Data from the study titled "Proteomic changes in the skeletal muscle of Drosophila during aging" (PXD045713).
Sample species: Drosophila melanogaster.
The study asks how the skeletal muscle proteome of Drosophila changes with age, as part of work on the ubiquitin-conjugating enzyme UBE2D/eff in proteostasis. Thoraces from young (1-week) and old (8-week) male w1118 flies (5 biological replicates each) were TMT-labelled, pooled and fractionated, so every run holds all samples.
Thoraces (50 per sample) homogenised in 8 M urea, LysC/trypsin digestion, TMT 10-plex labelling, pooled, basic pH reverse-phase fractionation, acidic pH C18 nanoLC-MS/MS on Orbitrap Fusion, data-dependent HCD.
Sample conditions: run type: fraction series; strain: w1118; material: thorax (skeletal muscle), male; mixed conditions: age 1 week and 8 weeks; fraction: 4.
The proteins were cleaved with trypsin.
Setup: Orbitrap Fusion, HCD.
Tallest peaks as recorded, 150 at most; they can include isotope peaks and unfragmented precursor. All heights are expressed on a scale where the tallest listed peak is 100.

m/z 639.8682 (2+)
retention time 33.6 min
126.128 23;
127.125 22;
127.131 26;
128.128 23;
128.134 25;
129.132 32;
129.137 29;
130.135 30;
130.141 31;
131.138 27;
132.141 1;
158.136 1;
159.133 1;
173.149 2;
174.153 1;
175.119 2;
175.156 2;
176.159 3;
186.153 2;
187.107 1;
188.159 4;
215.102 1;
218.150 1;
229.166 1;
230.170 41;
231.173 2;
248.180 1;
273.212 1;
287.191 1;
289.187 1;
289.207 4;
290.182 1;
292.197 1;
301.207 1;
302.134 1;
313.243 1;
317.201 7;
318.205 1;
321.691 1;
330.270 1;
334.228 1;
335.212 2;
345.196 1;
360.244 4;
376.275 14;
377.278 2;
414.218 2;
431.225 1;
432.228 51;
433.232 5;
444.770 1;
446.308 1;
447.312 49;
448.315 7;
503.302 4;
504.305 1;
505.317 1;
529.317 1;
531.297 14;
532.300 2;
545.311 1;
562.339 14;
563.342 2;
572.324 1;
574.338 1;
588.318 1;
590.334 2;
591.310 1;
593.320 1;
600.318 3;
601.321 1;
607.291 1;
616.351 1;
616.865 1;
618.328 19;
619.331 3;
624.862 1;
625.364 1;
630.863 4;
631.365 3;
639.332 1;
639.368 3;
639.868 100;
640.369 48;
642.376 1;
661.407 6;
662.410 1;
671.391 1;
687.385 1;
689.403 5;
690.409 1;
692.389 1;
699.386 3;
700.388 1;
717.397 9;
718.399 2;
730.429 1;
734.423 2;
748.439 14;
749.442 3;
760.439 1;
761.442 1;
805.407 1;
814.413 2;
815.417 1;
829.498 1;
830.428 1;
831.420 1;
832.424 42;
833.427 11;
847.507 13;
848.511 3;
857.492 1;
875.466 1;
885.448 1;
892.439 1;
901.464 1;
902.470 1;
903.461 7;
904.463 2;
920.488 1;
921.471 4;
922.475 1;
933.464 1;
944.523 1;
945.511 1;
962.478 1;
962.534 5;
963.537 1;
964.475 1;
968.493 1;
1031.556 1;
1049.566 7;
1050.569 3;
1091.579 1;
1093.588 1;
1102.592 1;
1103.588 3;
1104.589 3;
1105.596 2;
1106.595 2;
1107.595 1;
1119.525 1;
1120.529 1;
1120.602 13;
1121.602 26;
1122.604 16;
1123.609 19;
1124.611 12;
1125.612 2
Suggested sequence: [+229.1629]-SDVSVDAK[+229.1629]
How sure: 99%
Mass error: -1.1 ppm
Explained intensity: 82%
Bonds covered: 7 of 7
Species: Drosophila melanogaster
Observed mass: 1277.722 Da
Labelled peaks: 376.275 [y1]; 447.312 [y2]; 562.339 [y3]; 661.407 [y4]; 748.439 [y5]; 847.507 [y6]; 962.534 [y7]; 317.201 [b1]; 432.228 [b2]; 531.297 [b3]; 618.328 [b4]; 717.397 [b5]; 832.424 [b6]; 903.461 [b7]; 545.311 [y3-NH3]; 730.429 [y5-H2O]; 829.498 [y6-H2O]; 944.523 [y7-H2O]; 945.511 [y7-NH3]; 414.218 [b2-H2O]; 600.318 [b4-H2O]; 699.386 [b5-H2O]; 814.413 [b6-H2O]; 885.448 [b7-H2O]; 289.207 [a1]; 503.302 [a3]; 590.334 [a4]; 689.403 [a5]; 875.466 [a7]; 630.863 [p-H2O 2+]; 639.868 [p 2+]; 187.107 [internal VS]; 215.102 [internal DV]; 302.134 [internal DVS]; 230.170 [tag ion]; 126.128 [tag reporter]; 127.125 [tag reporter]; 127.131 [tag reporter]; 128.128 [tag reporter]; 128.134 [tag reporter]; 129.132 [tag reporter]; 129.137 [tag reporter]; 130.135 [tag reporter]; 130.141 [tag reporter]; 131.138 [tag reporter]; 132.141 [tag reporter iso1]; 231.173 [tag ion iso1]; 318.205 [b1 iso1]; 377.278 [y1 iso1]; 433.232 [b2 iso1]; 448.315 [y2 iso1]; 504.305 [a3 iso1]; 532.300 [b3 iso1]; 563.342 [y3 iso1]; 601.321 [b4-H2O iso1]; 619.331 [b4 iso1]; 631.365 [p-H2O 2+ iso1]; 640.369 [p 2+ iso1]; 662.410 [y4 iso1]; 690.409 [a5 iso1]; 700.388 [b5-H2O iso1]; 718.399 [b5 iso1]; 749.442 [y5 iso1]; 815.417 [b6-H2O iso1]; 833.427 [b6 iso1]; 848.511 [y6 iso1]; 904.463 [b7 iso1]; 963.537 [y7 iso1]